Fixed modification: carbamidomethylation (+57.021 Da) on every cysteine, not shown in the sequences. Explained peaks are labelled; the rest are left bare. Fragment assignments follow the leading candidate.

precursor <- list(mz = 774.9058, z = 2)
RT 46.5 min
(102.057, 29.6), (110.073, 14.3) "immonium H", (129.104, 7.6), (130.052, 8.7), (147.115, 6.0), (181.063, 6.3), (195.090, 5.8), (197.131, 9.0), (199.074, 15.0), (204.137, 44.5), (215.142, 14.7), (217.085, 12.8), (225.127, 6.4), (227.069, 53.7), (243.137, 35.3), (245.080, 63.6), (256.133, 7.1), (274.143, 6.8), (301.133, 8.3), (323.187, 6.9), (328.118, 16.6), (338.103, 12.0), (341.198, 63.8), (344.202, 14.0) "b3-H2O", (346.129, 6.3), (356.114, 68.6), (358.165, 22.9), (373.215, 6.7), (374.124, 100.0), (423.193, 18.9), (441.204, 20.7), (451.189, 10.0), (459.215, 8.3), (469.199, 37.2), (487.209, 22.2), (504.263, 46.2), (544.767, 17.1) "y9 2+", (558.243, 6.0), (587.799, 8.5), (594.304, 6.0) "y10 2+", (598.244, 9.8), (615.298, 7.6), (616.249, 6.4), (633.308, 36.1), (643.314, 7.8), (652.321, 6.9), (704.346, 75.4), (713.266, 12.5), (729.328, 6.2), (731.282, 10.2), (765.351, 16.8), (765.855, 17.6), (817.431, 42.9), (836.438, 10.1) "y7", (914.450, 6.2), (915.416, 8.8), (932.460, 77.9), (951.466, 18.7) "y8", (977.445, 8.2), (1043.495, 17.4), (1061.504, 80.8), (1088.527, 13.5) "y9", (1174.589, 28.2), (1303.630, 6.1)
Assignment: FTIVHN[+0.9840]GVIDNYR
Probability: 65%
Observed mass: 1547.797 Da

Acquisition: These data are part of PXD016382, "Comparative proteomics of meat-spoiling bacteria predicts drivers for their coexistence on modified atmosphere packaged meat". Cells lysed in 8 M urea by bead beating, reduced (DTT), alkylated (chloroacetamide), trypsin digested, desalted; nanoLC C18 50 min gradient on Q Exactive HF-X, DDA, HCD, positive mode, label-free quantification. Experimental condition: material: bacterial cells; medium: meat simulation medium; time: exponential growth phase. Protein digestion was performed with trypsin. MS2 spectra: HCD, acquired on Q Exactive HF-X.